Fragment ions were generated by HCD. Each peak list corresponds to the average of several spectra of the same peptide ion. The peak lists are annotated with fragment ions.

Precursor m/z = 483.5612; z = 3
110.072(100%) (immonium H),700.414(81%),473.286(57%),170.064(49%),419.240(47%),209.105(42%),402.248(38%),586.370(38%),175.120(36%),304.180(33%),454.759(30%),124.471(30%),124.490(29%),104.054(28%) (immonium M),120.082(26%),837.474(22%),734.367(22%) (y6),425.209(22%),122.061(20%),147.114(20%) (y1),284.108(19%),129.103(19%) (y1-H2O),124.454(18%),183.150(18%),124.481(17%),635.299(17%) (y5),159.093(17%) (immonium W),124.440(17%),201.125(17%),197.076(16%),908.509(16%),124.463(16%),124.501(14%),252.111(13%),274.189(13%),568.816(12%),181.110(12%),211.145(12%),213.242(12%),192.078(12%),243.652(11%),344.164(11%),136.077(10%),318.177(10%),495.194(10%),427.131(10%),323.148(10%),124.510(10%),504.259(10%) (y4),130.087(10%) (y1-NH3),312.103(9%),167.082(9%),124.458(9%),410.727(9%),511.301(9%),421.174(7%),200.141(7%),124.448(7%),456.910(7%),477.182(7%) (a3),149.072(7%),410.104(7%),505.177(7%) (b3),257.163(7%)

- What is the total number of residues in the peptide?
  Length: 11 residues.

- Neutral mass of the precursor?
  The m/z less the proton mass (1.00728), all multiplied by 3, is 1447.662 Da.

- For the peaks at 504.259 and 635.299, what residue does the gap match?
  That is a gap of 131.040, so it matches methionine (M) (residue mass 131.040).

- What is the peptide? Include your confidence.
  1) MRH[Phospho]PLVMGNWK (confidence 0.99)

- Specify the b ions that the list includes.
  b3.

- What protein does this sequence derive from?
  Triosephosphate isomerase (tpiA, P0A858), residues 1 to 11.

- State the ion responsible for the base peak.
  The ion at m/z 110.072 is immonium H, corresponding to the immonium ion of histidine.